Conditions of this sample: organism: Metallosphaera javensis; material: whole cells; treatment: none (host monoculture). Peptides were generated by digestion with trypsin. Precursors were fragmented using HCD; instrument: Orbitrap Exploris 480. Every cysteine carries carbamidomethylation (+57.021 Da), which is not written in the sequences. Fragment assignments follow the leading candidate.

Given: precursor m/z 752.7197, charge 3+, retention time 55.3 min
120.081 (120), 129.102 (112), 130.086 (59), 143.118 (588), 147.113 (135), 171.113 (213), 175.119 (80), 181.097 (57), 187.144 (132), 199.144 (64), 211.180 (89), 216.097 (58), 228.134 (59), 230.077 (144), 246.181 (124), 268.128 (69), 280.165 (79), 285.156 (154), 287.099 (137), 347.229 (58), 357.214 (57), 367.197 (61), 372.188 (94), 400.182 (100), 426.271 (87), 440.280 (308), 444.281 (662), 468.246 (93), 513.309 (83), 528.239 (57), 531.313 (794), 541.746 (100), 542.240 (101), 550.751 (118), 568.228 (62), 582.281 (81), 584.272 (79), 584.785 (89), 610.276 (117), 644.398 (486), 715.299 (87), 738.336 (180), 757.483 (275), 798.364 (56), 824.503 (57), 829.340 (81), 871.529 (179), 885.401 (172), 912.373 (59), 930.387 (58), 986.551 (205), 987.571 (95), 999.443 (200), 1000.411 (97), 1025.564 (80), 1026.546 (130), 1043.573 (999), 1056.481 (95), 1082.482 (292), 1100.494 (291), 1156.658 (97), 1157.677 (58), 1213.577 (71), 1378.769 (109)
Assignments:
- 147.113: y1 +K
- 246.181: y2 +V
- 347.229: y3 +T
- 444.281: y4 +P
- 531.313: y5 +S
- 644.398: y6 +I
- 757.483: y7 +L
- 871.529: y8 +N
- 986.551: y9 +N[Deamidated]
- 1043.573: y10 +G
- 1156.658: y11 +L
- 171.113: b2 +GL
- 285.156: b3 +N
- 610.276: b6 +MGH
- 738.336: b7 +Q
- 885.401: b8 +F
- 999.443: b9 +N
- 1100.494: b10 +T
- 550.751: b10(2+)
- 1213.577: b11 +L
- 129.102: y1-H2O
- 130.086: y1-NH3
- 426.271: y4-H2O
- 1025.564: y10-H2O
- 1026.546: y10-NH3
- 268.128: b3-NH3
- 1082.482: b10-H2O
- 541.746: b10-H2O(2+)
- 542.240: b10-NH3(2+)
- 798.364: b15-NH3(2+)
- 143.118: a2
- 582.281: a6
- 216.097: internal-NT
- 228.134: internal-LN
- 230.077: internal-N[Deamidated]N
- 287.099: internal-GN[Deamidated]N
- 400.182: internal-LGN[Deamidated]N
- 120.081: imm(F)
Match: GLNMGHQFNTLGN[Deamidated]NLISPTVK
Assignment confidence: 90%
Other contenders: GLNMGHQFNTLGNN[Deamidated]LISPTVK (prob. 10%)
Formula: C98H158N28O31S
Monoisotopic mass: 2255.1369 Da
Error: +0.2 ppm
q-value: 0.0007
Observed mass: 2255.137 Da
Order taken from the database: G1-L2, M4-H6